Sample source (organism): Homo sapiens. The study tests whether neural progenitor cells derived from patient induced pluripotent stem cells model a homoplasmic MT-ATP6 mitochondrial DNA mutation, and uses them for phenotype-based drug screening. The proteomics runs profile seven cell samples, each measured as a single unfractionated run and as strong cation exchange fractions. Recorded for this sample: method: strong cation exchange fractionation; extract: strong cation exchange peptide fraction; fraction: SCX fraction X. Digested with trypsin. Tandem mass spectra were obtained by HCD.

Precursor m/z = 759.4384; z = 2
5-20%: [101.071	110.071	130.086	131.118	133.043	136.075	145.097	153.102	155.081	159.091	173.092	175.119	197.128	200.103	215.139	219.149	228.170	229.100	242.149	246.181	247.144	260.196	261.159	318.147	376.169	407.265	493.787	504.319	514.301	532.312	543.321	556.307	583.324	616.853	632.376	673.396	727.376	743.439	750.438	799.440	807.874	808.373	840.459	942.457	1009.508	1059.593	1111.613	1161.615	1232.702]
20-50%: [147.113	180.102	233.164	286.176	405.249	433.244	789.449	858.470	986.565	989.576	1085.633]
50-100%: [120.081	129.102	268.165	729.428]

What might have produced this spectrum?
ATLFVKEPPQFIK (good)

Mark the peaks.
729.428 -> y6 | 268.165 -> b3-H2O | 129.102 -> y1-H2O | 120.081 -> imm. F | 986.565 -> y8 | 147.113 -> y1 | 433.244 -> b4 | 789.449 -> b7 | 286.176 -> b3 | 1085.633 -> y9 | 858.470 -> y7 | 405.249 -> a4 | 233.164 -> LF-CO internal | 260.196 -> y2 | 130.086 -> y1-NH3 | 840.459 -> y7-H2O | 261.159 -> LF internal | 673.396 -> y11 2+ | 514.301 -> b5-H2O | 173.092 -> b2 | 616.853 -> y10 2+ | 532.312 -> b5 | 407.265 -> y3 | 219.149 -> FV-CO internal | 1111.613 -> b10 | 1232.702 -> y10 | 632.376 -> y5 | 504.319 -> a5 | 101.071 -> imm. Q | 247.144 -> FV internal | 197.128 -> TL-H2O internal | 583.324 -> PPQFI internal | 145.097 -> a2 | 215.139 -> TL internal | 228.170 -> VK internal | 155.081 -> b2-H2O | 543.321 -> y9 2+ | 750.438 -> parent-H2O 2+ | 493.787 -> y8 2+ | 556.307 -> b10 2+